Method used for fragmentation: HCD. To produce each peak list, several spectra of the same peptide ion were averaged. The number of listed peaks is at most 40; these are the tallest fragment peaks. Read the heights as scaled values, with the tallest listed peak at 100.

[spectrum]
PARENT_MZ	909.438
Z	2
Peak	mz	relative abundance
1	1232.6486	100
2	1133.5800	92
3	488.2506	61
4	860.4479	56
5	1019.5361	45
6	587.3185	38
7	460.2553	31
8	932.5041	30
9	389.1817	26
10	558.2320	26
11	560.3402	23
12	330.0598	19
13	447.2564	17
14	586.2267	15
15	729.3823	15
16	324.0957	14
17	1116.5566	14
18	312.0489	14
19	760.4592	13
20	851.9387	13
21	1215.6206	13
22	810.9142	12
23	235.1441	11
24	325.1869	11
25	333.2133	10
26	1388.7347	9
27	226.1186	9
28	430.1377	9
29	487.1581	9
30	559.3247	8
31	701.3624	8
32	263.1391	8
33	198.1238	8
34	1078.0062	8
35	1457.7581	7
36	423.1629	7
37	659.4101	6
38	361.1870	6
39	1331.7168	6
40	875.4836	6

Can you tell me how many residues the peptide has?
Its length is 17 residues.

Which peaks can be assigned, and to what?
a2 = 235.1441; b2 = 263.1391; int. S[+79.9663]GV = 324.0957; y3 = 333.2133; b4-H3PO4 = 389.1817; int. S[+79.9663]GVV = 423.1629; b3 = 430.1377; y4 = 447.2564; b4 = 487.1581; b5-H3PO4 = 488.2506; a5 = 558.2320; y5 = 560.3402; b5 = 586.2267; b6-H3PO4 = 587.3185; y6 = 659.4101; b7-H3PO4 = 701.3624; y15-H3PO4 2+ = 729.3823; y7 = 760.4592; y16-H3PO4 2+ = 810.9142; precursor-H3PO4 2+ = 860.4479; y8 = 875.4836; y9 = 932.5041; y10 = 1019.5361; y11-NH3 = 1116.5566; y11 = 1133.5800; y12-NH3 = 1215.6206; y12 = 1232.6486; y13 = 1331.7168; y14 = 1388.7347; y15-H3PO4 = 1457.7581

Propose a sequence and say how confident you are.
VYS[+79.9663]GVVNSGDTVLNSVK
Assignment confidence: very strong, 99%
Next best: none